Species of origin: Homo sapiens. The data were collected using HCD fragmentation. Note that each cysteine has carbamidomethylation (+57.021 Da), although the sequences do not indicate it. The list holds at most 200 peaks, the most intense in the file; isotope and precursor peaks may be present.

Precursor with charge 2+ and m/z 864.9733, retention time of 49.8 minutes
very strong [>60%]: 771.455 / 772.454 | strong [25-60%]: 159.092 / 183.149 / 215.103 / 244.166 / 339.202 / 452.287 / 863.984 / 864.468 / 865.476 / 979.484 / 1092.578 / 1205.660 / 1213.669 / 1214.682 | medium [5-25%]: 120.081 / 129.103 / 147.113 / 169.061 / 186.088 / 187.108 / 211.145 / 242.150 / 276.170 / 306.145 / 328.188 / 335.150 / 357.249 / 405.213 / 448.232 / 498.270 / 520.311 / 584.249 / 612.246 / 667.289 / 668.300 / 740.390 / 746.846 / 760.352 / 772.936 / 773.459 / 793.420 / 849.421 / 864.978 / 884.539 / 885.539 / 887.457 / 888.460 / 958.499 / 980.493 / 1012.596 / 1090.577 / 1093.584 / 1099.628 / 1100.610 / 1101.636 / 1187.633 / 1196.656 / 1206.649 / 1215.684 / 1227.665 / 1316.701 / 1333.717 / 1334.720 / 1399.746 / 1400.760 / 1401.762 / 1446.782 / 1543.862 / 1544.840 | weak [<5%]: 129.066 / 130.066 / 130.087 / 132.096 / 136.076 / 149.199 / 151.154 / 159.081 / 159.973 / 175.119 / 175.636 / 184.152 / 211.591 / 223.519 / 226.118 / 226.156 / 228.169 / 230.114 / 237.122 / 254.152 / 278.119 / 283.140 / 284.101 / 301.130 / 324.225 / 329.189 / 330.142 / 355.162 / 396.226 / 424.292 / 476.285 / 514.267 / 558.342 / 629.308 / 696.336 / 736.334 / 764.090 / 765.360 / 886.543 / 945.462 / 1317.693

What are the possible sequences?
{"GQPLQLLDASWYLPK": "99%"}

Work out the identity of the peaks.
129.103	y1-H2O+
130.087	y1-NH3+
136.076	imm. Y
147.113	y1+
159.092	imm. W
169.061	b2-NH3+
186.088	b2+
226.156	y2-H2O+
244.166	y2+
283.140	b3+
339.202	QPL internal
357.249	y3+
396.226	b4+
452.287	PLQL internal
520.311	y4+
793.420	y6+
979.484	y8+
980.493	y8+ isotope
1092.578	y9+
1093.584	y9+ isotope
1187.633	y10-H2O+
1205.660	y10+
1316.701	y11-NH3+
1333.717	y11+
1334.720	y11+ isotope
1446.782	y12+
1543.862	y13+